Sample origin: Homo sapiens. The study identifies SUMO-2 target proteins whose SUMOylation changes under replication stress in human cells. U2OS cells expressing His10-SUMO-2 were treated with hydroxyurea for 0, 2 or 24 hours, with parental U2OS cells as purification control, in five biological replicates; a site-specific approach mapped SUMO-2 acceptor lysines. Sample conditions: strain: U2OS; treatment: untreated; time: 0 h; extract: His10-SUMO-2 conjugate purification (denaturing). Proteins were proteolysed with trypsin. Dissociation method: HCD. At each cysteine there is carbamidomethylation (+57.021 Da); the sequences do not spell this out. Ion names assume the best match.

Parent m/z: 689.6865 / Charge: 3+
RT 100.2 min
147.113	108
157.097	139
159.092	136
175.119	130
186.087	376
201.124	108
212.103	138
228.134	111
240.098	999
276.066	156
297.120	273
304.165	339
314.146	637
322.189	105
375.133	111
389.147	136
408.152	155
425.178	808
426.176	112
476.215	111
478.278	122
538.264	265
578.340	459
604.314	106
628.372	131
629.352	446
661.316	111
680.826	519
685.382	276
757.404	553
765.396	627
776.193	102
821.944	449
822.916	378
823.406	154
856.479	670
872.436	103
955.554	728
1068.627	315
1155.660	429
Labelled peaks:
mz,ion
175.119,y1
186.087,int. QG
201.124,int. SI
212.103,a2
228.134,int. VQ
240.098,b2
276.066,int. CD
297.120,b3
314.146,int. QGQ
322.189,y2
375.133,int. CDV
389.147,int. LCD
408.152,b4-NH3
425.178,b4
478.278,y8(2+)
538.264,b5
578.340,y10(2+)
629.352,y5
685.382,y12(2+)
757.404,y6
765.396,y13(2+)
821.944,y14(2+)
856.479,y7
955.554,y8
1068.627,y9
1155.660,y10
Leading candidate: (-17.03)-QQGQLCDVSIVVQGHIFR [99%]
Bond coverage: 13 of 17
Protein match: Zinc finger and BTB domain-containing protein 43 (ZBTB43, O43298)
Organism: Homo sapiens
Stretches of unproven order: Q1-Q2, D7-V8, G14-I16